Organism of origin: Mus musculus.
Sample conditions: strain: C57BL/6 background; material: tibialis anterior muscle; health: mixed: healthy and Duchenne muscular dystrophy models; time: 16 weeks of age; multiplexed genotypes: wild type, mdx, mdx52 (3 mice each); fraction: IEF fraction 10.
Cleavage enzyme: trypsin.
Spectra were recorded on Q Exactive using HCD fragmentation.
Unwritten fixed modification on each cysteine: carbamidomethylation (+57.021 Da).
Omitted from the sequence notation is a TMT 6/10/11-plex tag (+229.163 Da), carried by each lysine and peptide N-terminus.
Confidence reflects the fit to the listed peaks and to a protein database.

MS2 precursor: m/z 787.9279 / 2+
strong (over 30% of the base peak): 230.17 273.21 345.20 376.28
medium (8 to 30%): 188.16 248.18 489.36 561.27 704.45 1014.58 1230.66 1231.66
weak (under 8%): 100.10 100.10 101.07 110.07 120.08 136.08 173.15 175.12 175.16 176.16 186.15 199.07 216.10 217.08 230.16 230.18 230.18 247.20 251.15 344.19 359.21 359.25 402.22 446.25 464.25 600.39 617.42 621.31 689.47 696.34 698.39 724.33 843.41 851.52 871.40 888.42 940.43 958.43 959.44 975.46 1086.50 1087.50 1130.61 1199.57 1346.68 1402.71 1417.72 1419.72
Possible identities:
  N(deam)TDYFSQLK: 99%
Mods: deamidation on N1
Formula: C66[13C]8H113N13[15N]2O22
Error: +1.2 ppm
Intensity explained: 70%
Backbone bonds with an ion: 8 of 8
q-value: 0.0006
Protein match: Cytosolic 5'-nucleotidase 3A (Nt5c3a, Q9D020)
Location: 254-262
Order not shown by the fragments: none
Fragment ions: 101.07: immonium Q; 120.08: immonium F; 136.08: immonium Y; 199.07: internal TD-H2O; 216.10: internal SQ; 217.08: internal TD; 230.17: cleaved tag; 345.20: b1; 359.25: y1-NH3; 376.28: y1; 446.25: b2; 489.36: y2; 561.27: b3; 600.39: y3-NH3; 617.42: y3; 696.34: a4; 704.45: y4; 724.33: b4; 843.41: a5; 851.52: y5; 871.40: b5; 940.43: b6-H2O; 958.43: b6; 959.44: b6 13C; 1014.58: y6; 1086.50: b7; 1199.57: b8; 1230.66: y8; 1231.66: y8 13C